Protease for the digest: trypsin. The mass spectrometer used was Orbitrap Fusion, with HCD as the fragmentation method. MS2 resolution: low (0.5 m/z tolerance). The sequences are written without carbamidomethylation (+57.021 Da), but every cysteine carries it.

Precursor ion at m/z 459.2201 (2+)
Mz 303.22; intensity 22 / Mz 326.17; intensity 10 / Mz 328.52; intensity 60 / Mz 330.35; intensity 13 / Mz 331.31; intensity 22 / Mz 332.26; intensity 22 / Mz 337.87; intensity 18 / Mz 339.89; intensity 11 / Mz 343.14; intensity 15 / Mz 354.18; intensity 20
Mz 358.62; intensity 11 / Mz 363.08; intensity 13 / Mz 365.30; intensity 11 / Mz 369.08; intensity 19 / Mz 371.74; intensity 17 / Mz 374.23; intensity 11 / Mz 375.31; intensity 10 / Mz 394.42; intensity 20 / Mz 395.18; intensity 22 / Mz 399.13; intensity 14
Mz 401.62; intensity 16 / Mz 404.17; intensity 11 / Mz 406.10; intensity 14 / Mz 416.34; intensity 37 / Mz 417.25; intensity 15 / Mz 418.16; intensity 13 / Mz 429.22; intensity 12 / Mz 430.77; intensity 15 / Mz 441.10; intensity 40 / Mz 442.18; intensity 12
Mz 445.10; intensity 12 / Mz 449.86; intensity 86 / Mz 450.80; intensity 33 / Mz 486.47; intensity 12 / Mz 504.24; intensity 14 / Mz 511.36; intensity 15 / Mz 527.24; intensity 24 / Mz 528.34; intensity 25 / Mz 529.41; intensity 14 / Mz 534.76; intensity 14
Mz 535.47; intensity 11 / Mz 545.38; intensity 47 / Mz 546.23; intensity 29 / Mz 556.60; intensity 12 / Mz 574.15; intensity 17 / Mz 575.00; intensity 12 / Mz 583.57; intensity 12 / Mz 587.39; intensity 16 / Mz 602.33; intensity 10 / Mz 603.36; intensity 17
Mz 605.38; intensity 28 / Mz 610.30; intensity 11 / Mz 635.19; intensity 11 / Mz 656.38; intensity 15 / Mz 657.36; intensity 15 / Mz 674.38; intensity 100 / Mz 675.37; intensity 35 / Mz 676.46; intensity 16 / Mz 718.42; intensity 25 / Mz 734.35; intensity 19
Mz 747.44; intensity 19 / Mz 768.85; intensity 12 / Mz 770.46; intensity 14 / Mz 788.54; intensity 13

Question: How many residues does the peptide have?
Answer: Peptide length = 8 residues.

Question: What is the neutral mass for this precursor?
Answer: Neutral mass: 916.426 Da; formula: (m/z − 1.00728) × 2.

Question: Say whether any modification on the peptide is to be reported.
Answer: No, there is none to report.

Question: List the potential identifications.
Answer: QNESSQPK (probable, 95%)

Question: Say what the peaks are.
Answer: 354.18 b3-H2O or y3-H2O, 441.10 b4-H2O, 449.86 p-H2O²⁺, 674.38 b6

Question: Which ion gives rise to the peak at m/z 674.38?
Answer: m/z 674.38: b6, the first 6 residues (QNESSQ), charge 1+.